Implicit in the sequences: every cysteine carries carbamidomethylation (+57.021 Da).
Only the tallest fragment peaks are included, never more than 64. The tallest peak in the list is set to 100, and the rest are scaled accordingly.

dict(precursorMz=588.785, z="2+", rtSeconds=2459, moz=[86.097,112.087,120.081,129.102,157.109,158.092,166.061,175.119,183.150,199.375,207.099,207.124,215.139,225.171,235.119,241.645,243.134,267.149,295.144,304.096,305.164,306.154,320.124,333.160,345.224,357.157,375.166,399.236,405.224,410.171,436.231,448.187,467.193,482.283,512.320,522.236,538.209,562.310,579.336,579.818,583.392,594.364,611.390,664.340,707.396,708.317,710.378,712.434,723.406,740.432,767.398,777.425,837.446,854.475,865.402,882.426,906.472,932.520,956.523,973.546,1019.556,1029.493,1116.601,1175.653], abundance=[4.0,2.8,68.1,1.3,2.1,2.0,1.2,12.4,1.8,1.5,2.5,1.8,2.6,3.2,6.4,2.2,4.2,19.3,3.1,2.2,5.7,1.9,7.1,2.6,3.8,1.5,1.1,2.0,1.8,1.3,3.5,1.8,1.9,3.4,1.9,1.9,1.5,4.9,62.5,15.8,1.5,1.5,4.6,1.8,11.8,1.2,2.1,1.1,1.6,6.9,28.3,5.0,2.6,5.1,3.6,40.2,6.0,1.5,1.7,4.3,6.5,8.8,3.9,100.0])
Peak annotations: {"y_1": 175.119, "y_3": 345.224, "y_4": 482.283, "y_5": 579.336, "y_6": 710.378, "y_7": 767.398, "y_8": 882.426, "y_9": 1029.493, "b_2": 295.144, "b_3": 410.171, "b_4": 467.193, "y_1-H2O": 157.109, "y_1-NH3": 158.092, "y_5-NH3": 562.310, "y_8-NH3": 865.402, "a_2": 267.149, "int. PH-CO": 207.124, "int. PH": 235.119, "int. DGM": 304.096, "int. PHA": 306.154, "int. FDG": 320.124, "int. PHAV": 405.224, "Imm-R-NH3": 112.087, "Imm-F": 120.081}
Best hit: FFDGMPHAVR
How sure: almost certain, 99%
Could also be: none close
Mods: none
Theoretical neutral mass: 1175.5546 Da
Bond coverage: 8 of 9
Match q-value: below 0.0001
Source protein: Flagellar filament outer layer protein FlaA (FUT82_03550, A0A0B7GV46)
Protein positions: 62-71
Stretches of unproven order: A8-V9
Likely co-fragmented peptide: RIELVENFR, 2+, precursor 588.33. Ions: b_3 399.236, y_3 436.231, b_4 512.320, b_5 611.390, y_5 664.340, b_6 740.432, y_6 777.425, b_7 854.475, y_7 906.472, y_8 1019.556

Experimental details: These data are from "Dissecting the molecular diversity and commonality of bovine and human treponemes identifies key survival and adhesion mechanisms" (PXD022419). Sample details: organism: Treponema phagedenis; material: cell pellet. The proteins were cleaved with trypsin. Mass spectrometer: Q Exactive.